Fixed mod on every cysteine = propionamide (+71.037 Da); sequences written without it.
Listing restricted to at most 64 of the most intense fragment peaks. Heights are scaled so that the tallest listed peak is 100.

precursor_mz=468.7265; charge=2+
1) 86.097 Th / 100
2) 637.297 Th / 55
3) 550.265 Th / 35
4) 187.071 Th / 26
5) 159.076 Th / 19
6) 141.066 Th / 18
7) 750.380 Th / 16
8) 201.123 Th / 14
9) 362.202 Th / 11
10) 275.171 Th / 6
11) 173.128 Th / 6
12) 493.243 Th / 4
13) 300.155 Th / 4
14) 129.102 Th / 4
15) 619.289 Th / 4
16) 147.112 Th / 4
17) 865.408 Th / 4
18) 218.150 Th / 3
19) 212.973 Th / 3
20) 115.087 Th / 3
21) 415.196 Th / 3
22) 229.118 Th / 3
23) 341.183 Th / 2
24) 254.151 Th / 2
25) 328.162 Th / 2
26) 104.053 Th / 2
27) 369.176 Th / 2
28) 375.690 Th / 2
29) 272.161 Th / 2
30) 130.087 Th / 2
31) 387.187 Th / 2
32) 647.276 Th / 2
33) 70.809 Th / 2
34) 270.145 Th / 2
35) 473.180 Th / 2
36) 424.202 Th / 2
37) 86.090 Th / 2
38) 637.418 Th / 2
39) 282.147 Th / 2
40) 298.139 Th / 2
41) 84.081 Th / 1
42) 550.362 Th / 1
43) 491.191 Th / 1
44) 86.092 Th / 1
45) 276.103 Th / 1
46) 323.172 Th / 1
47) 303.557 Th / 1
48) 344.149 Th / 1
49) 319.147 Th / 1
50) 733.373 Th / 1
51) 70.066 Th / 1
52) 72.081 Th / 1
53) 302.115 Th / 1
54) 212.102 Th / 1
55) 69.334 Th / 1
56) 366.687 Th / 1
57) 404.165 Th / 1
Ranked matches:
#1 ADLSGMSGAK (prob. 99%)
Mods: none | Elemental formula: C37H65N11O15S | Precursor mass error: +0.2 ppm | Share of listed intensity explained: 83% | Bonds covered: 9 of 9 | Species: Bos taurus | Order not fixed by the main ion series: none
Matched peaks:
- L/I immonium, 86.097
- y7+, 637.297
- y6+, 550.265
- b2+, 187.071
- a2+, 159.076
- y8+, 750.380
- y2-NH3+, 201.123
- y4+, 362.202
- y3+, 275.171
- y5+, 493.243
- b3+, 300.155
- y1-H2O+, 129.102
- y7-H2O+, 619.289
- y1+, 147.112
- y9+, 865.408
- y2+, 218.150
- int(DL), 229.118
- M immonium, 104.053
- b4-H2O+, 369.176
- y8++, 375.690
- a3+, 272.161
- y1-NH3+, 130.087
- b4+, 387.187
- y9-H2O++, 424.202
- b3-H2O+, 282.147
- K-NH3 immonium, 84.081
- int(SGM), 276.103
- y8-H2O++, 366.687

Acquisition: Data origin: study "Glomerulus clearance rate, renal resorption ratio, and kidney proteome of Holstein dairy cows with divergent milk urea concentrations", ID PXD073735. In terms of species, the sample is from Bos taurus. Experimental condition: strain: German Holstein; material: kidney cortex and medulla; medium: total mixed ration, 15% crude protein. Protease: trypsin. The instrument in this experiment was Q Exactive HF.